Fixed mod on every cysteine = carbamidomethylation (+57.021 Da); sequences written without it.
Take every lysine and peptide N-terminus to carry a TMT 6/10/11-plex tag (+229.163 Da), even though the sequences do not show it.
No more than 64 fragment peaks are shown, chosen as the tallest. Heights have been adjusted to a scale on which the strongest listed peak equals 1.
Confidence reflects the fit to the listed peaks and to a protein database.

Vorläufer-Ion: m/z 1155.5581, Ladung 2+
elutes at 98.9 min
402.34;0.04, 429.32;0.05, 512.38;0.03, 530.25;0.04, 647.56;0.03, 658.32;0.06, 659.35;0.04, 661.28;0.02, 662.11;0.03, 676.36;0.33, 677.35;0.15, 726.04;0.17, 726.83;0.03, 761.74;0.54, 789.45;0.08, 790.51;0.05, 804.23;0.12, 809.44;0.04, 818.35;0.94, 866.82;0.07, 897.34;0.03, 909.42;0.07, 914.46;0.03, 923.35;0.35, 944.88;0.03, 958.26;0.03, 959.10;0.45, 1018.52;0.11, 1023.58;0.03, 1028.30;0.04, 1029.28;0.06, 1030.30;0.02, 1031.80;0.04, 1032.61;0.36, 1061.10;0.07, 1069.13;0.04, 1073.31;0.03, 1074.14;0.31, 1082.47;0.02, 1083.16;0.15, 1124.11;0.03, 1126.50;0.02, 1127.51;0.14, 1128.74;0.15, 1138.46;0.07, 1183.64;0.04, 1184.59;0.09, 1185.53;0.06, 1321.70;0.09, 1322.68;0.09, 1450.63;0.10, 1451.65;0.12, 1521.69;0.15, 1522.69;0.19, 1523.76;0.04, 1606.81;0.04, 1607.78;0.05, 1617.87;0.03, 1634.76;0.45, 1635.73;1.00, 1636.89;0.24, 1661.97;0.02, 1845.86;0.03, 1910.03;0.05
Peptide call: GDTFSCMVGHEALPLAFTQ (99%)
Modified residues: only the fixed ones
Formula: C99[13C]4H157N24[15N]O31S2
Error: -0.3 ppm
Share of listed intensity explained: 48%
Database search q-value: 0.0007
From protein: Immunoglobulin heavy constant alpha 1 (IGHA1, P01876)
Position in protein: 308-326
Precursor neutral mass: 2309.102 Da
Order taken from the database: G1-D2, T3-C6, P14-L15, A16-Q19
Assigned peaks:
m/z 402.34: b2
m/z 658.32: y6-H2O
m/z 661.28: b10++
m/z 676.36: y6
m/z 677.35: y6 iso1
m/z 726.04: b11++
m/z 761.74: b12++
m/z 789.45: y7
m/z 790.51: y7 iso1
m/z 818.35: b13++
m/z 897.34: b6
m/z 923.35: b15++
m/z 1028.30: b7
m/z 1126.50: y10
m/z 1127.51: b8
m/z 1183.64: y11
m/z 1184.59: b9
m/z 1185.53: b9 iso1
m/z 1321.70: b10
m/z 1322.68: b10 iso1
m/z 1450.63: b11
m/z 1521.69: b12
m/z 1606.81: a13
m/z 1634.76: b13

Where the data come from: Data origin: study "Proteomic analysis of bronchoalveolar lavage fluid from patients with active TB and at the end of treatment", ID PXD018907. Organism of origin: Homo sapiens. BALF supernatant filtered, concentrated, albumin/IgG depleted, acetone precipitated, FASP trypsin digestion, TMT 10-plex labelling, pooled, C18 StageTip high-pH fractionation (10 fractions); nanoLC C18, Orbitrap Fusion Lumos, positive DDA SPS-MS3. Conditions of this sample: material: bronchoalveolar lavage fluid supernatant; mixed groups: active TB pretreatment and end of treatment in one TMT set; extract: albumin and IgG depleted, C18 StageTip fractionated peptides; fraction: fraction 6. Proteolysis was carried out with trypsin. Spectra were recorded on Orbitrap Fusion Lumos using CID fragmentation. Expect fragment mass errors of up to 0.5 m/z.